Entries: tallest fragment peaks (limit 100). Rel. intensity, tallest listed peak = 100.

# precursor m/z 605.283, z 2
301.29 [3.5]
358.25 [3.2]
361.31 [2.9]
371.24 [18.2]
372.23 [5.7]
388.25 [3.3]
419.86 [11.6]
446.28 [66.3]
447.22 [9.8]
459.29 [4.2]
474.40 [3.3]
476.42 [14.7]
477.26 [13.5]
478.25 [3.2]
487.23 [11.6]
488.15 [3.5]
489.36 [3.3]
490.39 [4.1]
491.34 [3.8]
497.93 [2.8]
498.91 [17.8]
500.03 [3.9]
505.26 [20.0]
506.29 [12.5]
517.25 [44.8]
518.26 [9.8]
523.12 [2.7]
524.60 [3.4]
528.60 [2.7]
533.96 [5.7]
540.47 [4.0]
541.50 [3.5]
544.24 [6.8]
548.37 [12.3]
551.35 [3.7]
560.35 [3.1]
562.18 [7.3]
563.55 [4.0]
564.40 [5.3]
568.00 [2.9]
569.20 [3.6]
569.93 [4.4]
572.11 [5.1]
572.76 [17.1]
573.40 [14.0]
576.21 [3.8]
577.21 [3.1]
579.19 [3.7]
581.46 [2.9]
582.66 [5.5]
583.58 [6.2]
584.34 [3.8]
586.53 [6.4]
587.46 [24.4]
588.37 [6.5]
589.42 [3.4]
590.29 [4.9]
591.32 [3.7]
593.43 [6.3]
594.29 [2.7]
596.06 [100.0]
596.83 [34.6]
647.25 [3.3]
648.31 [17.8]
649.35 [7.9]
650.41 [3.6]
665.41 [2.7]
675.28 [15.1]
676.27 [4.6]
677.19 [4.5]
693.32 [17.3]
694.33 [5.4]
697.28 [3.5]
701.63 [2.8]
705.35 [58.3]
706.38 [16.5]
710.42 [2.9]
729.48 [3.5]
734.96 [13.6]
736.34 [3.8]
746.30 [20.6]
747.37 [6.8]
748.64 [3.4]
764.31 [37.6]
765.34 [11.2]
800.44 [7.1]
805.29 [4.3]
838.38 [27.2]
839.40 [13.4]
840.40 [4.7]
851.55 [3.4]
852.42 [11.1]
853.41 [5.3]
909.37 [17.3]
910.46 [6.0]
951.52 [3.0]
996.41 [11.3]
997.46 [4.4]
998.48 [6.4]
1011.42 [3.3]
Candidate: GGVSGFGMAPSSR
How sure: very likely, 90%
PTMs: none; Formula: C50H80N16O17S; Monoisotopic mass: 1208.5608 Da; Bond coverage: 8 of 12; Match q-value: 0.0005; Neutral mass: 1208.551 Da
Fragment annotation:
b5: 358.25
y4: 446.28
y4 isotope: 447.22
b6-H2O: 487.23
b6-H2O isotope: 488.15
y10++: 498.91
b6: 505.26
y5: 517.25
y5 isotope: 518.26
b7-H2O: 544.24
y11++: 548.37
b7: 562.18
parent-H2O++: 596.06
y6: 648.31
y6 isotope: 649.35
b8-H2O: 675.28
b8-H2O isotope: 676.27
b8: 693.32
b8 isotope: 694.33
y7: 705.35
y7 isotope: 706.38
b9-H2O: 746.30
b9-H2O isotope: 747.37
b9: 764.31
b9 isotope: 765.34
y8: 852.42
y8 isotope: 853.41
y9: 909.37
y9 isotope: 910.46
y10: 996.41
y10 isotope: 997.46

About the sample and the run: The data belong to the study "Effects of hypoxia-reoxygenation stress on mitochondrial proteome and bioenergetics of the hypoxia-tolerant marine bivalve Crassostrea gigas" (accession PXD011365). Taxon: Magallana gigas. Recorded for this sample: material: gill mitochondria; extract: phosphoprotein-enriched mitochondrial proteins. The protein sample was treated with trypsin for digestion. The fragment scans are low resolution (about ±0.5 m/z).